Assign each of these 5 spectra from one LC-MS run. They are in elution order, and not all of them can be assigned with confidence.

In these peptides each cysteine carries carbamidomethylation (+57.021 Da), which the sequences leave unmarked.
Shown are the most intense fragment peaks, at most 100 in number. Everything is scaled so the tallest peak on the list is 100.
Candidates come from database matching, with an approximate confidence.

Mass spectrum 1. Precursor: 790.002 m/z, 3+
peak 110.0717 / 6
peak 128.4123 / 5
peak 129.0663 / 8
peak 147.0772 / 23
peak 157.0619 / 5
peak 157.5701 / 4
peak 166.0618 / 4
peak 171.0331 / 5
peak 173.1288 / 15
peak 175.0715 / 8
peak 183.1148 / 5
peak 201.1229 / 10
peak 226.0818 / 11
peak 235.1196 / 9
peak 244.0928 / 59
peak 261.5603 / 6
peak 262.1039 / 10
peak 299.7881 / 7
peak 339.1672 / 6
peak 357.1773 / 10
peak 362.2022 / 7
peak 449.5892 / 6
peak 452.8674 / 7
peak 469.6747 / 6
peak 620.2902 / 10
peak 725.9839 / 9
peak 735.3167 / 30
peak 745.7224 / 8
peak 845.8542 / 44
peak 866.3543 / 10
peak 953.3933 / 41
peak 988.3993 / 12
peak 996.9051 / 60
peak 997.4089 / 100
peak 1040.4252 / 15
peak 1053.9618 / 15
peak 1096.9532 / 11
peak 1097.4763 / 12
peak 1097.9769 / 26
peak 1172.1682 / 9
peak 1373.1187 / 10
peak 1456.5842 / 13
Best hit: SSSLSN[Deamidated]TPHASEESSMDEEQSK
Confidence: toss-up
Not ruled out: SSSLSNTPHASEESSMDEEQSK at M+1 - toss-up
Deamidation and a 13C precursor both add about 1 Da.
Protein: Protein phosphatase Slingshot homolog 2 (SSH2, Q76I76)
Residues: 706-727
Neutral mass: 2366.984 Da
Peak identities under the best match: 362.2022 [y3]; 620.2902 [y5]; 735.3167 [y6]; 866.3543 [y7]; 953.3933 [y8]; 1040.4252 [y9]; 1456.5842 [y13]; 845.8542 [y15++]; 997.4089 [y18++]; 1053.9618 [y19++]; 1097.4763 [y20++]; 175.0715 [b2]; 262.1039 [b3]; 988.3993 [y18-H2O++]; 157.0619 [b2-H2O]; 244.0928 [b3-H2O]; 357.1773 [b4-H2O]; 147.0772 [a2]; 173.1288 [internal SL-CO]; 183.1148 [internal SL-H2O]; 201.1229 [internal SL]; 235.1196 [internal PH]; 110.0717 [imm. H]; 1097.9769 [y20++ iso1]

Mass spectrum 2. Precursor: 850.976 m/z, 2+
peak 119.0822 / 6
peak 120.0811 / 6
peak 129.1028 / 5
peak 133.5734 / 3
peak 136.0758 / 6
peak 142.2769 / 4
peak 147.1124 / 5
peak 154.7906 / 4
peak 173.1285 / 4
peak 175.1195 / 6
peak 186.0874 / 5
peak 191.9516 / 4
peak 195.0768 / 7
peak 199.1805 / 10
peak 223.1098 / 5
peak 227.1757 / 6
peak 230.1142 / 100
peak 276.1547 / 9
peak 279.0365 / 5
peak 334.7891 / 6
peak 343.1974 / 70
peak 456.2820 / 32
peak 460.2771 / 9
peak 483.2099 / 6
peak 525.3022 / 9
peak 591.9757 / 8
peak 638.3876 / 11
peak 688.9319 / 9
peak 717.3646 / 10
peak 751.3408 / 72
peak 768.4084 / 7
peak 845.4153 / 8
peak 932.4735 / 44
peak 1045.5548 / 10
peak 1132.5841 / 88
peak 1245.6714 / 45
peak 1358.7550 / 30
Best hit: TQILLSLSQQEAIEK
Confidence: near certain
Intensity explained: 70%
Protein: Cullin-7 (CUL7, Q14999)
Residues: 197-211
Neutral mass: 1699.937 Da
Peak identities: 147.1124 [y1]; 276.1547 [y2]; 460.2771 [y4]; 932.4735 [y8]; 1045.5548 [y9]; 1132.5841 [y10]; 1245.6714 [y11]; 1358.7550 [y12]; 230.1142 [b2]; 343.1974 [b3]; 456.2820 [b4]; 129.1028 [y1-H2O]; 638.3876 [b6-H2O]; 199.1805 [internal IL-CO]; 227.1757 [internal IL]

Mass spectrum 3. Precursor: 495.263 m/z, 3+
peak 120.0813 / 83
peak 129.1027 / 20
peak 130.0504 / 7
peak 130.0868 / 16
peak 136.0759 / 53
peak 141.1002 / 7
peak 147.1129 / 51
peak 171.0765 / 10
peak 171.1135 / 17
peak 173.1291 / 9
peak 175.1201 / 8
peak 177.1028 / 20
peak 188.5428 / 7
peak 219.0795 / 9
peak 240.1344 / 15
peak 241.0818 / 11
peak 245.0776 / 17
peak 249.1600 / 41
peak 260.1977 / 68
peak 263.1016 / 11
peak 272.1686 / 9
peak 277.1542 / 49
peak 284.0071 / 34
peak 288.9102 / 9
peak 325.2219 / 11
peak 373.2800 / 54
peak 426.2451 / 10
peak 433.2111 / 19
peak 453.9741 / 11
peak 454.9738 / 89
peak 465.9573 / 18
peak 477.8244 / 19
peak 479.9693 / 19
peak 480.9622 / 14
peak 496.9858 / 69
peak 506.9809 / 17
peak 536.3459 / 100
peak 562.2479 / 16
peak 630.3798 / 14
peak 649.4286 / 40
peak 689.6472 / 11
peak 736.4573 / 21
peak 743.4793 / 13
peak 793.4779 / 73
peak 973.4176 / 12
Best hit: LGFDEEGSLYILK
Confidence: near certain
Intensity explained: 62%
Protein: Calsequestrin-2 (CASQ2, O14958)
Residues: 106-118
Neutral mass: 1482.767 Da
Peak identities: 147.1129 [y1]; 260.1977 [y2]; 373.2800 [y3]; 536.3459 [y4]; 649.4286 [y5]; 325.2219 [y5++]; 736.4573 [y6]; 793.4779 [y7]; 171.1135 [b2]; 433.2111 [b4]; 562.2479 [b5]; 129.1027 [y1-H2O]; 130.0868 [y1-NH3]; 245.0776 [internal DE]; 249.1600 [internal LY-CO]; 263.1016 [internal FD]; 277.1542 [internal LY]; 120.0813 [imm. F]; 136.0759 [imm. Y]

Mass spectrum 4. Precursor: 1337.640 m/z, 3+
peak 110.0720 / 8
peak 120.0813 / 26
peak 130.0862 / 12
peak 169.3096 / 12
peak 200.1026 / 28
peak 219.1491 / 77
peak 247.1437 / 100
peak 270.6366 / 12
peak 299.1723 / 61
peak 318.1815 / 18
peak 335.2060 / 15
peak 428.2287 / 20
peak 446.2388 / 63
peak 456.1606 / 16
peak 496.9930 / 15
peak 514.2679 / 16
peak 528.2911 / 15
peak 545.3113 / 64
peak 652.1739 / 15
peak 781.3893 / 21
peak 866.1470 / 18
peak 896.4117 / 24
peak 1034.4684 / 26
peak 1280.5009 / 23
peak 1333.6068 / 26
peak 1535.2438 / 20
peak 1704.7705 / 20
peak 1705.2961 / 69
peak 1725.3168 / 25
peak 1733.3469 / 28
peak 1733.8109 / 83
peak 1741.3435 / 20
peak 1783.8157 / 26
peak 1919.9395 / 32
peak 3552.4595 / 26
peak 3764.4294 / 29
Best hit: FVAQVGPEIEQFSIEN[Deamidated]STDNPDLWFLHDQNSSAFK
Confidence: long shot
Not ruled out: FVAQVGPEIEQFSIENSTDN[Deamidated]PDLWFLHDQNSSAFK - long shot
The site of the modification is ambiguous.
Neutral mass: 4009.898 Da
Peak identities under the best match: 781.3893 [y7]; 896.4117 [y8]; 1333.6068 [y23++]; 1705.2961 [y29++]; 1733.8109 [y30++]; 247.1437 [b2]; 318.1815 [b3]; 446.2388 [b4]; 545.3113 [b5]; 130.0862 [y1-NH3]; 428.2287 [b4-H2O]; 528.2911 [b5-NH3]; 219.1491 [a2]; 200.1026 [internal AQ]; 299.1723 [internal VAQ]; 110.0720 [imm. H]; 120.0813 [imm. F]

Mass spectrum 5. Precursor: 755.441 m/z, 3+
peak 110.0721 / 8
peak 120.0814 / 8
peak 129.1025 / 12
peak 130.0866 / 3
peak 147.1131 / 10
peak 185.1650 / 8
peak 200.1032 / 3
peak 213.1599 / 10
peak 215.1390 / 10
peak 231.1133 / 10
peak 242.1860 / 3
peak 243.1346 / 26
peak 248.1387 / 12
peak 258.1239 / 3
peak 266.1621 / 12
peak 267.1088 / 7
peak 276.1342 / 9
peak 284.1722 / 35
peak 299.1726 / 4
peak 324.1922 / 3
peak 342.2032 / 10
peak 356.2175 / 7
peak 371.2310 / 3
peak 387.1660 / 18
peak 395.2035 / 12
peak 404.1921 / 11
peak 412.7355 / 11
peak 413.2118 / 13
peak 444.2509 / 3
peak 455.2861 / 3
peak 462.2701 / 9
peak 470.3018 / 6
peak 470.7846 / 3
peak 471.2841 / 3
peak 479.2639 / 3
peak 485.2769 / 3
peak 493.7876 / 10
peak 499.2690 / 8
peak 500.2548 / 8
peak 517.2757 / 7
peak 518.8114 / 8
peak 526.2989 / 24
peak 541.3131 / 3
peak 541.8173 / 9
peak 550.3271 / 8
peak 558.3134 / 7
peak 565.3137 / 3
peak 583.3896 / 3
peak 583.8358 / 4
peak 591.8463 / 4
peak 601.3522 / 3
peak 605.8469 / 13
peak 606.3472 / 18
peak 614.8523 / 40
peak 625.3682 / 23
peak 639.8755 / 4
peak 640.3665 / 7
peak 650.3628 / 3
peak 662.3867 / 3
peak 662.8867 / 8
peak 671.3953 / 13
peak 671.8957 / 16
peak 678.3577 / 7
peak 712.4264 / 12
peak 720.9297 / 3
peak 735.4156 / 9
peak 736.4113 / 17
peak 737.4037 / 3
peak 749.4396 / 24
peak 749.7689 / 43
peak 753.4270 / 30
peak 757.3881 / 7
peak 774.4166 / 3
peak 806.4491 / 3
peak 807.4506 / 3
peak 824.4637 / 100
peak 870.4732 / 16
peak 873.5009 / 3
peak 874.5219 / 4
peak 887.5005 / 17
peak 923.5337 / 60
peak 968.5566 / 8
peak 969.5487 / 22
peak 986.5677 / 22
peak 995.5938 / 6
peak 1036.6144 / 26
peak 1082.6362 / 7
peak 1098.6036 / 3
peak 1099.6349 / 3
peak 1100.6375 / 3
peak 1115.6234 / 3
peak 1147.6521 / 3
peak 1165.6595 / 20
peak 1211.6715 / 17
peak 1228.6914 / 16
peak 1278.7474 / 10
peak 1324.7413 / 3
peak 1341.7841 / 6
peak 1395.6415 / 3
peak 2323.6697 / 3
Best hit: QFQLKEIVLELVAQVLEHK
Confidence: near certain
Intensity explained: 89%
Protein: Calsequestrin-2 (CASQ2, O14958)
Residues: 69-87
Neutral mass: 2263.301 Da
Peak identities: 147.1131 [y1]; 284.1722 [y2]; 413.2118 [y3]; 526.2989 [y4]; 625.3682 [y5]; 753.4270 [y6]; 824.4637 [y7]; 412.7355 [y7++]; 923.5337 [y8]; 462.2701 [y8++]; 1036.6144 [y9]; 518.8114 [y9++]; 1165.6595 [y10]; 1278.7474 [y11]; 639.8755 [y11++]; 874.5219 [y15++]; 276.1342 [b2]; 404.1921 [b3]; 517.2757 [b4]; 774.4166 [b6]; 887.5005 [b7]; 444.2509 [b7++]; 986.5677 [b8]; 493.7876 [b8++]; 550.3271 [b9++]; 1228.6914 [b10]; 614.8523 [b10++]; 1341.7841 [b11]; 671.3953 [b11++]; 720.9297 [b12++]; 129.1025 [y1-H2O]; 130.0866 [y1-NH3]; 266.1621 [y2-H2O]; 395.2035 [y3-H2O]; 735.4156 [y6-H2O]; 806.4491 [y7-H2O]; 1147.6521 [y10-H2O]; 258.1239 [b2-H2O]; 387.1660 [b3-NH3]; 499.2690 [b4-H2O]; 500.2548 [b4-NH3]; 757.3881 [b6-NH3]; 870.4732 [b7-NH3]; 968.5566 [b8-H2O]; 969.5487 [b8-NH3]; 485.2769 [b8-NH3++]; 1082.6362 [b9-NH3]; 541.8173 [b9-NH3++]; 1211.6715 [b10-NH3]; 605.8469 [b10-H2O++]; 1324.7413 [b11-NH3]; 662.3867 [b11-H2O++]; 662.8867 [b11-NH3++]; 248.1387 [a2]; 749.4396 [precursor-H2O+++]; 749.7689 [precursor-NH3+++]; 185.1650 [internal IV-CO]; 200.1032 [internal AQ]; 213.1599 [internal IV]; 215.1390 [internal EI-CO]; 242.1860 [internal LK]; 243.1346 [internal EI]; 267.1088 [internal EH]; 299.1726 [internal VAQ]; 324.1922 [internal EIV-H2O]; 342.2032 [internal EIV]; 356.2175 [internal LEL]; 371.2310 [internal LKE]; 455.2861 [internal EIVL]; 470.3018 [internal KEIV]; 479.2639 [internal VLEH]; 110.0721 [imm. H]; 120.0814 [imm. F]; 606.3472 [b10-H2O++ iso1]; 671.8957 [b11++ iso1]

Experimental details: The biological source of the sample is Homo sapiens. Protein digestion was performed with trypsin. For these spectra the fragmentation method was HCD.